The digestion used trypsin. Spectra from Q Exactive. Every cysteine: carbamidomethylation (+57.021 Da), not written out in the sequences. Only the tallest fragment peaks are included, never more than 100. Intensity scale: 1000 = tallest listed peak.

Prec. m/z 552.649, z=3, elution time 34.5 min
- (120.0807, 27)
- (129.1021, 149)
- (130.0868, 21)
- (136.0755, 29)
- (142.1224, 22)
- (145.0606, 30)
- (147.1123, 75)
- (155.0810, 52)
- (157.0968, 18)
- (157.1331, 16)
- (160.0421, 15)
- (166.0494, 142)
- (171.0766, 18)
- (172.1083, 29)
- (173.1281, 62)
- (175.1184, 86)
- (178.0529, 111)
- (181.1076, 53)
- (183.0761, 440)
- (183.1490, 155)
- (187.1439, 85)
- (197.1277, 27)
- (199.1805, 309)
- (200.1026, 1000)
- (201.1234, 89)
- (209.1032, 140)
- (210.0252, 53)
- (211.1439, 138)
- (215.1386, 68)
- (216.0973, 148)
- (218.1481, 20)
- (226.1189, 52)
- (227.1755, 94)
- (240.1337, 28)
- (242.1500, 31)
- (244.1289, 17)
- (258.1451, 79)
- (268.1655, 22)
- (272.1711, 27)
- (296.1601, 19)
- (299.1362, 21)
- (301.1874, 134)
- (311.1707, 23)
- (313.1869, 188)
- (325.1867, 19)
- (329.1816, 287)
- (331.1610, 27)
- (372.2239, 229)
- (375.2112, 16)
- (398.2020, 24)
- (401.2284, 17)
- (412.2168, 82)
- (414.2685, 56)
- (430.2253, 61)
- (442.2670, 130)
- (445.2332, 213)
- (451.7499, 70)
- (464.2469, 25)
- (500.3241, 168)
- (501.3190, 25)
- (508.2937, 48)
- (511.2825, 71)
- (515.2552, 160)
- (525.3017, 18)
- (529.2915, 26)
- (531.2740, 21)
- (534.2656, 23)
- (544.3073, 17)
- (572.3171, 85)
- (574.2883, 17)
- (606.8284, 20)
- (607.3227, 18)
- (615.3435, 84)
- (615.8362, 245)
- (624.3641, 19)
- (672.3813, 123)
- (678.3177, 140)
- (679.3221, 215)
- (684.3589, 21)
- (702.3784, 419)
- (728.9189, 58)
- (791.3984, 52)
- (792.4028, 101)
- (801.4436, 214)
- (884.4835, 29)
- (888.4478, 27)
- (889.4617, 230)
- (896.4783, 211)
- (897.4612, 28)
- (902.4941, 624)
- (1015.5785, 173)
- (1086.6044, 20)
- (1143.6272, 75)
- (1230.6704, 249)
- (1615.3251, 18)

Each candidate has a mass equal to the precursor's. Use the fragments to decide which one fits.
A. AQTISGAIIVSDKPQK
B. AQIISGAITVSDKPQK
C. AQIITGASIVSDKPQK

Result: B, AQIISGAITVSDKPQK.

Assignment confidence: very high
Labelled peaks:
129.1021 → y1-H2O
130.0868 → y1-NH3
145.0606 → int(SG)
147.1123 → y1
172.1083 → a2
173.1281 → int(IS-CO)
183.0761 → b2-NH3
187.1439 → int(IT-CO)
197.1277 → int(IT-H2O)
199.1805 → int(II-CO)
200.1026 → b2
201.1234 → int(IS)
215.1386 → int(IT)
216.0973 → int(SGA)
226.1189 → int(PQ)
227.1755 → int(II)
242.1500 → y4-NH3^2
244.1289 → int(DK)
258.1451 → y2-NH3
296.1601 → b3-NH3
313.1869 → b3
329.1816 → int(ISGA)
331.1610 → int(SDK)
372.2239 → y3
401.2284 → y7^2
442.2670 → int(QIIS)
451.7499 → y8^2
500.3241 → y4
508.2937 → y9^2
572.3171 → y11^2
606.8284 → y12-H2O^2
607.3227 → y12-NH3^2
615.3435 → y5
615.8362 → y12^2
672.3813 → y13^2
684.3589 → y6-H2O
702.3784 → y6
728.9189 → y14^2
801.4436 → y7
884.4835 → y8-H2O
902.4941 → y8
1015.5785 → y9
1086.6044 → y10
1143.6272 → y11
1230.6704 → y12